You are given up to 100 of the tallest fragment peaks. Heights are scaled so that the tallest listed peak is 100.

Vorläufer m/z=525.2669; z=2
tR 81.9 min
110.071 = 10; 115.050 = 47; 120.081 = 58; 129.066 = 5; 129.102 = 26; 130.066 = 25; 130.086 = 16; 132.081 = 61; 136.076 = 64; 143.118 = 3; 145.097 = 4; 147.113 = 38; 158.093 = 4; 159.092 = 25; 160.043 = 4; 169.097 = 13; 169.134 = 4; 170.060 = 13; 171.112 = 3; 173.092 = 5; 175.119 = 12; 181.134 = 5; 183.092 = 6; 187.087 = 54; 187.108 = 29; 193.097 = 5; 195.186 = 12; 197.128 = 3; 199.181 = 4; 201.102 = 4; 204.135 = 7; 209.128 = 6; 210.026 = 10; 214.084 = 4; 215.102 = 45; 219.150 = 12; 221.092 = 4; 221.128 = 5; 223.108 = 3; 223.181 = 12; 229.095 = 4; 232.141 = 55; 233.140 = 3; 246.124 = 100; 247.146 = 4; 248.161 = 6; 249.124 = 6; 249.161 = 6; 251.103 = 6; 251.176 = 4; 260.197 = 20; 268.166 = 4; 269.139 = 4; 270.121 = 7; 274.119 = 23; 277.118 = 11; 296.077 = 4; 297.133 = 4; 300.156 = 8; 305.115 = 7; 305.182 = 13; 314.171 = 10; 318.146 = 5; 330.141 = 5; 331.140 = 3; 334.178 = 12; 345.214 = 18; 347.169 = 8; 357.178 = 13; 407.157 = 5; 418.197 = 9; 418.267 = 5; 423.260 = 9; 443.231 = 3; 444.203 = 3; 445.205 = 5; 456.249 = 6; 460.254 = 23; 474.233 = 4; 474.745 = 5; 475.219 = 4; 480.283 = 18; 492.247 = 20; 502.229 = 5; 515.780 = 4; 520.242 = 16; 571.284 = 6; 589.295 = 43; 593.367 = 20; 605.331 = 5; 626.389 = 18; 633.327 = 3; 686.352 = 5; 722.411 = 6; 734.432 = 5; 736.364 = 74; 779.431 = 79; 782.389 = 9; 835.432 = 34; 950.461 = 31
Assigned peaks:
736.364,y_6+
120.081,Imm-F
232.141,y_2+
215.102,b_2+
589.295,y_5+
835.432,y_7+
950.461,y_8+
187.108,a_2+
460.254,y_4+
175.119,y_1+
314.171,b_3+
347.169,y_3+
571.284,y_5-H2O+
330.141,y_3-NH3+
158.093,y_1-NH3+
443.231,b_4-H2O+
Candidate peptides:
1. VDVFELDGR, high
PTMs: none
Theoretical neutral mass: 1048.5189 Da
Share of listed intensity explained: 29%
Backbone bonds with an ion: 8 of 8
Order not fixed by the main ion series: none

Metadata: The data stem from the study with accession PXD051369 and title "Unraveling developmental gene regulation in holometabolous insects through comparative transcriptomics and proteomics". The sample is from Bombyx mori. Conditions of this sample: material: whole animal; time: egg, freshly laid (white); stage: egg. Protease: trypsin. MS instrument: Orbitrap Exploris 480 | fragmentation: HCD.